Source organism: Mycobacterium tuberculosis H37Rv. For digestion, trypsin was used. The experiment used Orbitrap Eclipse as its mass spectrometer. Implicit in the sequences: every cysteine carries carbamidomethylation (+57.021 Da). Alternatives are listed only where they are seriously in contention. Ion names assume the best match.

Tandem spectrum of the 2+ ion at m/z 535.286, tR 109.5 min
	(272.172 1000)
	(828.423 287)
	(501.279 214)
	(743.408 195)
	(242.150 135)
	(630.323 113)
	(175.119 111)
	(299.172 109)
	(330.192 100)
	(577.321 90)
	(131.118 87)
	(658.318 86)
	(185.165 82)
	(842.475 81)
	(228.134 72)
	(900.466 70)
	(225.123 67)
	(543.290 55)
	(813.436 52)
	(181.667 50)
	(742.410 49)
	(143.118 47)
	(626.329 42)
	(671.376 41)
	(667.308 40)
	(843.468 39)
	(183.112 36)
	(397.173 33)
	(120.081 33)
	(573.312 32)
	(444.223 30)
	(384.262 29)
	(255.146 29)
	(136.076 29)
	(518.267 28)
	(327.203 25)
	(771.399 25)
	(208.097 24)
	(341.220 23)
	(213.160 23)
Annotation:
- y(2), 272.172
- y(8), 828.423
- b(2), 242.150
- y(1), 175.119
- b(3), 299.172
- y(6), 658.318
- b(2)-17, 225.123
- y(5), 543.290
- y(4), 444.223
- y(2)-17, 255.146
- y(7), 771.399
Best hit: LQGIDVGDPR (prob. 0.99)
Modified residues: none
Elemental formula: C45H76N14O16
Theoretical neutral mass: 1068.5564 Da
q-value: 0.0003
Protein's organism: Mycobacterium tuberculosis
Observed mass: 1068.557 Da
Likely co-fragmented peptide: GAVVLEPATGR (2+), giving b(3) 228.134, b(4) 327.203, y(5) 501.279, y(6) 630.323, y(7) 743.408, y(8) 842.475